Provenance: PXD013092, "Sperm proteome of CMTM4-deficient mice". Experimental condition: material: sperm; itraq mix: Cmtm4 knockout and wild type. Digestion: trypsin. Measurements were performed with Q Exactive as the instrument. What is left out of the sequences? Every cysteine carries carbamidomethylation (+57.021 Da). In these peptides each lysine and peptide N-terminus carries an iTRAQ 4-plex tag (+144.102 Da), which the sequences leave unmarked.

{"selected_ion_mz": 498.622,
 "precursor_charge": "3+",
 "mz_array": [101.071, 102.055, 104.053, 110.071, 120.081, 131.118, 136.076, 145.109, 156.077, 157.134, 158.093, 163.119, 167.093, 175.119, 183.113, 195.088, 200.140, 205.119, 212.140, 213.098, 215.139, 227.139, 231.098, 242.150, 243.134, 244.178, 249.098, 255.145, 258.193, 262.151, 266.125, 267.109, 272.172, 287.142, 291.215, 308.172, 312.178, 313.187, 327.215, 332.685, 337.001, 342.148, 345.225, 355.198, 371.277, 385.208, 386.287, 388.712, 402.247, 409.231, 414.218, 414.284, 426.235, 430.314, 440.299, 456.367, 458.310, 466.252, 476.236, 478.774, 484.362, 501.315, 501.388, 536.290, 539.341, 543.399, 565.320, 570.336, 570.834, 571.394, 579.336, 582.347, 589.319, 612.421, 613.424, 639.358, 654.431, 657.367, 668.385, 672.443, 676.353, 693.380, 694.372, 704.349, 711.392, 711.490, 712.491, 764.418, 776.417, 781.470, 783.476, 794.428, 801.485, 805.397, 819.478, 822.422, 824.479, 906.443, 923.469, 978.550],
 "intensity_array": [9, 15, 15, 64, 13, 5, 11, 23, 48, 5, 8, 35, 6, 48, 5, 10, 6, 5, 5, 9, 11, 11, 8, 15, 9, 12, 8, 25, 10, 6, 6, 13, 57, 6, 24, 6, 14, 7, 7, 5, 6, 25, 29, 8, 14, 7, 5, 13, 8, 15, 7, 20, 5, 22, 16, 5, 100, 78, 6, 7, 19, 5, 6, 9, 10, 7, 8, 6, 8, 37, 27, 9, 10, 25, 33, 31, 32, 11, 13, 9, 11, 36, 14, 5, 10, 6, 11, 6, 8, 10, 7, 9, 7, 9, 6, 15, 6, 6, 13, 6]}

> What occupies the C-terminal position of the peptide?
Arginine, i.e. R.

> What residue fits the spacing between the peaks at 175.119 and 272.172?
It works out to 97.053, which fits proline (P) (residue mass 97.053).

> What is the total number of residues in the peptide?
The peptide is 12 residues long.

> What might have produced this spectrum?
VTLITENLGHPR (99%)

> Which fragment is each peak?
y1 (175.119) | y2 (272.172) | y3 (409.231) | y3++ (205.119) | y4 (466.252) | y5 (579.336) | y6 (693.380) | y7 (822.422) | y8 (923.469) | b1 (244.178) | b2 (345.225) | b3 (458.310) | b4 (571.394) | b5 (672.443) | b6 (801.485) | y1-NH3 (158.093) | y2-NH3 (255.145) | y6-NH3 (676.353) | y7-NH3 (805.397) | y8-NH3 (906.443) | b2-H2O (327.215) | b3-H2O (440.299) | b5-H2O (654.431) | b6-H2O (783.476) | a3 (430.314) | a4 (543.399) | internal GH-CO (167.093) | internal GH (195.088) | internal TL (215.139) | internal TE (231.098) | internal LGH (308.172) | imm E (102.055) | imm H (110.071) | tag ion (145.109)